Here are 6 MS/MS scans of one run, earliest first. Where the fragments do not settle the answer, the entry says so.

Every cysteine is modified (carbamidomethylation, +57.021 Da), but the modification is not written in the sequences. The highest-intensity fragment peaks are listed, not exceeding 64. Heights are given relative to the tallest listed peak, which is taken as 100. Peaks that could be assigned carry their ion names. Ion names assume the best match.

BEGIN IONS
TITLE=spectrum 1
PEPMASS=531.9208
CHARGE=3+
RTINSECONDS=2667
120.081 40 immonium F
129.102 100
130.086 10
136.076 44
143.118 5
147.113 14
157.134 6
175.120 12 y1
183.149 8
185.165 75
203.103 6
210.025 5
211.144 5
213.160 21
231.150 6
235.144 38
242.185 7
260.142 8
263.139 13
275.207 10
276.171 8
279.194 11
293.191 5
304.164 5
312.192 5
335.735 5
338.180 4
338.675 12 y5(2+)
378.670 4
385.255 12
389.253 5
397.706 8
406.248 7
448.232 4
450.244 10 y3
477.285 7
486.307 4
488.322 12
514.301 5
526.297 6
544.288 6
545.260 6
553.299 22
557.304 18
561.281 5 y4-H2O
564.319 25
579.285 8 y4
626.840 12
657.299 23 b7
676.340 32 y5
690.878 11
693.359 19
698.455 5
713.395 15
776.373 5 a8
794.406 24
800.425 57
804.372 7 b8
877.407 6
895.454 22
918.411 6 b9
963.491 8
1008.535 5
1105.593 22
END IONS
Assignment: K[Methyl]MGPGGDFNPEFQR, highly likely
Elemental formula: C70H104N20O21S; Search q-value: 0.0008

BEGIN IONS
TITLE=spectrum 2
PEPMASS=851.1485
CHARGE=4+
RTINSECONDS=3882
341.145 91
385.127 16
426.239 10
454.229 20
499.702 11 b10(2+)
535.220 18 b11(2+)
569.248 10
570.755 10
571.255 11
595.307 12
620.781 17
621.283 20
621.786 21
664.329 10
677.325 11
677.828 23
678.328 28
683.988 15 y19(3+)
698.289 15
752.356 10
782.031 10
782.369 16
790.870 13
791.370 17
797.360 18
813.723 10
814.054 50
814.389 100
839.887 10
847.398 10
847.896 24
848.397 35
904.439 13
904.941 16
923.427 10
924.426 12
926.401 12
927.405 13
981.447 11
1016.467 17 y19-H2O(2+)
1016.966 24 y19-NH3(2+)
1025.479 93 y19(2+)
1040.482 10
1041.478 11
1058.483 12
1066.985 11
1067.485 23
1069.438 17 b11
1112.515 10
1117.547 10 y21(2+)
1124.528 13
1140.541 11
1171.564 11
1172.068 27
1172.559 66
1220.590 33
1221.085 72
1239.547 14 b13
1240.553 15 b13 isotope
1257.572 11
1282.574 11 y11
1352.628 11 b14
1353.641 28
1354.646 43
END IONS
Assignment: GRGGSTGYDM[Oxidation]AVALPGLQSGVEGDAEMFKENNK, about even
Apparently also in the isolation window: SHCIAEVEKDAIPENLPPLTADFAEDKDVCKNYQEAK, charge 5, m/z 849.81; its peaks: b3 385.127, b5 569.248, b6 698.289, y6 752.356, b7 797.360, b8 926.401, y8 1040.482, b12 1353.641

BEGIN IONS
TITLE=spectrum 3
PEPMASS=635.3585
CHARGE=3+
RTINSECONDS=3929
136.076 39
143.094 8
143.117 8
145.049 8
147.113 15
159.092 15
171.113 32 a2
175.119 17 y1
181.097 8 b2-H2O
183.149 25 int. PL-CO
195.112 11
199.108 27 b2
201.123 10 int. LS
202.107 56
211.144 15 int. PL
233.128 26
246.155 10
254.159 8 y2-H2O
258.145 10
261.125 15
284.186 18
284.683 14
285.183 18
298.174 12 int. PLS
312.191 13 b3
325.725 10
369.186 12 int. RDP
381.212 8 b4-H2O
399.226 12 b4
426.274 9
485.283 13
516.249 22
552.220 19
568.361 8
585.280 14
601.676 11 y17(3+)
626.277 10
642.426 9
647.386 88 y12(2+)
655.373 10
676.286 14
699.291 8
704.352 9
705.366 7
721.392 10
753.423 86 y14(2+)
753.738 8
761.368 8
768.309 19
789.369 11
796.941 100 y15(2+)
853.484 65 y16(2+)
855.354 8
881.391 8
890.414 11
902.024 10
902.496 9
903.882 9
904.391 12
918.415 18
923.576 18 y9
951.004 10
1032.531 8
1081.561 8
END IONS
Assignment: TPLSPDVRDPATGLVLPR, highly likely
Elemental formula: C84H142N24O26; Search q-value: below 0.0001

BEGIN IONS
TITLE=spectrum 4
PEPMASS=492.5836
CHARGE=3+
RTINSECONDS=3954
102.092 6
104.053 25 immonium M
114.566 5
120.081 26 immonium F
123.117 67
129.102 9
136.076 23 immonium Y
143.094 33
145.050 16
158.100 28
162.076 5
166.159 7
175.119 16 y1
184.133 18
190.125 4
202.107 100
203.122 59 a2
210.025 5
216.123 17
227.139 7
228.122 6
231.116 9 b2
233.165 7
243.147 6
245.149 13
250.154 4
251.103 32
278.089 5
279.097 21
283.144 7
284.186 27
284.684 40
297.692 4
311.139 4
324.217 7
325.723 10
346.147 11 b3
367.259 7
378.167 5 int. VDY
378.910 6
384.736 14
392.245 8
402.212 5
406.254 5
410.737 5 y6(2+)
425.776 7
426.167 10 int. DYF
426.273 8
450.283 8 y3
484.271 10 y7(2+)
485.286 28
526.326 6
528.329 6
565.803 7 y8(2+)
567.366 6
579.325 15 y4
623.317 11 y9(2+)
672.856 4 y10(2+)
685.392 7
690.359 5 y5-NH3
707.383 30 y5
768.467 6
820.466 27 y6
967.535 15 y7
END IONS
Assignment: MVDYFLQEFKR, almost certain
Elemental formula: C69H102N16O18S; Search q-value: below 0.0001

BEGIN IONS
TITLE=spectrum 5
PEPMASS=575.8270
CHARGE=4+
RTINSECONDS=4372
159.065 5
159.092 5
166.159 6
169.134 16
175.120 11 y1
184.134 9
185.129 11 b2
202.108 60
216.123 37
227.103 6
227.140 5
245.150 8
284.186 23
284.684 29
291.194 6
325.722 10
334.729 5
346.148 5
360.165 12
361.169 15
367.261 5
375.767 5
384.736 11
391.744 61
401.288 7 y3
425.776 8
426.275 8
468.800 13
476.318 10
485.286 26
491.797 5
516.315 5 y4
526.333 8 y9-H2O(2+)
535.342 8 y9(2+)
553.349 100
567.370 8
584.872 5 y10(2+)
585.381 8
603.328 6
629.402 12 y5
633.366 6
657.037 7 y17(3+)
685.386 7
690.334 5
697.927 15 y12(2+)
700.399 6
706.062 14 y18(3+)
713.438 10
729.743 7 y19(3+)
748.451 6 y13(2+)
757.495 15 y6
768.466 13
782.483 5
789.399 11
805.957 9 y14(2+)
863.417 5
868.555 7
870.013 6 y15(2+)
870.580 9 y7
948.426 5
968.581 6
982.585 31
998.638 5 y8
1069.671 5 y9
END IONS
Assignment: LAFTEKDTPEVAQLKLDLLR, almost certain
Elemental formula: C104H174N26O32; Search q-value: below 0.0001

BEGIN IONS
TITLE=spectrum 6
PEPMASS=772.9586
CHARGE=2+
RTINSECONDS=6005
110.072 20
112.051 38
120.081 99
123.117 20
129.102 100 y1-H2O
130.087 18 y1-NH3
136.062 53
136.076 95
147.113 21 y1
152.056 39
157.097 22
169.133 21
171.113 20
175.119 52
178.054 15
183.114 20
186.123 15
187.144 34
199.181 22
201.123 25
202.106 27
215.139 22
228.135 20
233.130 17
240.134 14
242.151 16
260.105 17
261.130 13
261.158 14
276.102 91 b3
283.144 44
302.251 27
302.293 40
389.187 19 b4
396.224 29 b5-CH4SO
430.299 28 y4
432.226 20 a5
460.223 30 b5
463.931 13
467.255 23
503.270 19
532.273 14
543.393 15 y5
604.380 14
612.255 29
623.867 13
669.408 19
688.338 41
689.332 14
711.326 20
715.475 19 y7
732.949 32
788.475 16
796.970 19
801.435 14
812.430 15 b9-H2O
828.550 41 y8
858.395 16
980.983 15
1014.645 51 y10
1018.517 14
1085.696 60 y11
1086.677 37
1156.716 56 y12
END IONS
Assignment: GAM[Oxidation]LAASVLATLGLLK, almost certain
Elemental formula: C69H125N17O20S; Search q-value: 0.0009

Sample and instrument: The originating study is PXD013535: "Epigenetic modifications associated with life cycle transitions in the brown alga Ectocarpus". Organism: Ectocarpus siliculosus. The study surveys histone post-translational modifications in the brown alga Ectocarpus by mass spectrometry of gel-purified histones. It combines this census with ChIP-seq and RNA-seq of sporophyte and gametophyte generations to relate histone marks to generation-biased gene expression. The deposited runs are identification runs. Proteolytic enzyme: trypsin. Fragmentation was carried out by HCD, with Q Exactive HF-X as the instrument.